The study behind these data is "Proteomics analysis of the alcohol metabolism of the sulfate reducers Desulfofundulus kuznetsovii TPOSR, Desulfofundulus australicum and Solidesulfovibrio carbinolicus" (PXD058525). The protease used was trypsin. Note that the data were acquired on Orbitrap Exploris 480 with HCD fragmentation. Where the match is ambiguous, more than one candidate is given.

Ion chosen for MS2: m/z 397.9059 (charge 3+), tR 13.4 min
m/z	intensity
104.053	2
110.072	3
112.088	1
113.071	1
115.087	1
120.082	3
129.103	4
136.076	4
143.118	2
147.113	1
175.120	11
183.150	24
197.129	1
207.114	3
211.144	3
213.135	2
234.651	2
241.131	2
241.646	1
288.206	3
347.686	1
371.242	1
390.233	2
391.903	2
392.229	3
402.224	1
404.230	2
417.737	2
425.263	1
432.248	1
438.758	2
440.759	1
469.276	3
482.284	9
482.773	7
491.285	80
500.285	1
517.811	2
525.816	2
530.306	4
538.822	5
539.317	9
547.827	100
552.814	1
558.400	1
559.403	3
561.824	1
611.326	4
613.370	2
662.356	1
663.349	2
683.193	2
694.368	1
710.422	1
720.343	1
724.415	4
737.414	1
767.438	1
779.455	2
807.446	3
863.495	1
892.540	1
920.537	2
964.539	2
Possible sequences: {"PITRIEGHLR": "99%"}
Calculated monoisotopic mass: 1190.6884 Da
Precursor mass error: +6.3 ppm
Matched intensity: 81%
Bond coverage: 9 of 9
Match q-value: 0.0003
Protein: Periplasmic [NiFe] hydrogenase large subunit (C3Y92_13770, A0A4V0YR16)
Position in protein: 20-29
Cleavage: one end was not made by the enzyme
Residues whose order the peaks leave open: none
Labelled peaks:
104.053	2	?
110.072	3	Imm-H
112.088	1	Imm-R-NH3
113.071	1	?
115.087	1	?
120.082	3	?
129.103	4	?
136.076	4	?
143.118	2	?
147.113	1	?
175.120	11	y1
183.150	24	a2
197.129	1	?
207.114	3	?
211.144	3	b2
213.135	2	y3++
234.651	2	b4++
241.131	2	?
241.646	1	y4++
288.206	3	y2
347.686	1	?
371.242	1	internal ITR
390.233	2	?
391.903	2	prec-H2O+++
392.229	3	prec-NH3+++
402.224	1	?
404.230	2	?
417.737	2	?
425.263	1	y3
432.248	1	y7-NH3++
438.758	2	?
440.759	1	y7++
469.276	3	?
482.284	9	y4
482.773	7	y8-NH3++
491.285	80	y8++
500.285	1	b9-H2O++
517.811	2	?
525.816	2	?
530.306	4	?
538.822	5	y9-H2O++
539.317	9	y9-NH3++
547.827	100	y9++
552.814	1	?
558.400	1	?
559.403	3	?
561.824	1	?
611.326	4	y5
613.370	2	?
662.356	1	?
663.349	2	?
683.193	2	?
694.368	1	?
710.422	1	b6
720.343	1	?
724.415	4	y6
737.414	1	?
767.438	1	b7
779.455	2	?
807.446	3	?
863.495	1	y7-NH3
892.540	1	?
920.537	2	?
964.539	2	y8-NH3